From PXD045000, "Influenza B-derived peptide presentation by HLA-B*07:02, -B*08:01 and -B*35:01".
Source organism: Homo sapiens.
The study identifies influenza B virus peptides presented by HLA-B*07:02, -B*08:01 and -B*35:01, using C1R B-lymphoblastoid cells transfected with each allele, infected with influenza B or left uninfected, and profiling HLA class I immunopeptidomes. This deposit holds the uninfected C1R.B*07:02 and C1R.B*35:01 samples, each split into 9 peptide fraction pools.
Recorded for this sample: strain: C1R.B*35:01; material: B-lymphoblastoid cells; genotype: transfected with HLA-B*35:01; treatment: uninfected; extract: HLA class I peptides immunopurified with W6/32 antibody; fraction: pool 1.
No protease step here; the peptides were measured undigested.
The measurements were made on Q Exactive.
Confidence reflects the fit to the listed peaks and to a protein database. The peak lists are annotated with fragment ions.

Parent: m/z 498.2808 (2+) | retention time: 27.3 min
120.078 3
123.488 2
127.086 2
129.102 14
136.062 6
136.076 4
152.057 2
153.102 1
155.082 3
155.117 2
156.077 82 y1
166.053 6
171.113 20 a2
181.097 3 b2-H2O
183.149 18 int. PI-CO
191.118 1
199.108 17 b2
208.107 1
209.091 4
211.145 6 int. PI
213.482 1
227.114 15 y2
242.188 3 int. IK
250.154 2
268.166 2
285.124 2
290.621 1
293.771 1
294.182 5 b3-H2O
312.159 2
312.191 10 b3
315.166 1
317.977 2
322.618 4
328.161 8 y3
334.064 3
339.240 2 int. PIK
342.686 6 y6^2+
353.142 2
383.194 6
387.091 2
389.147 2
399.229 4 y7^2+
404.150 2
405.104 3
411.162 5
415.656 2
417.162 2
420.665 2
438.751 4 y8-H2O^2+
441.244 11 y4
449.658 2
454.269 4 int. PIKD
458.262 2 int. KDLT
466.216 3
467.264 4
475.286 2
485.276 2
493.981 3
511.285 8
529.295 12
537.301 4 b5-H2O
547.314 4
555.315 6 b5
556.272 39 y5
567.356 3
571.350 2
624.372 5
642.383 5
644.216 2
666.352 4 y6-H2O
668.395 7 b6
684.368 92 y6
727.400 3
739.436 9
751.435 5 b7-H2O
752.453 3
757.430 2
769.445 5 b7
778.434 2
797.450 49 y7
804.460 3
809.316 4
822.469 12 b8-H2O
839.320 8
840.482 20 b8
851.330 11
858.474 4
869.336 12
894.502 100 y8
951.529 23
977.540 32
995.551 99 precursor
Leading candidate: TPIKDLTAH [almost certain]
Mods: none; Elemental formula: C44H74N12O14; Precursor mass error: +2.3 ppm; Backbone bonds with an ion: 8 of 8; Protein: Caspase-7 (CASP7, P55210); Observed mass: 994.547 Da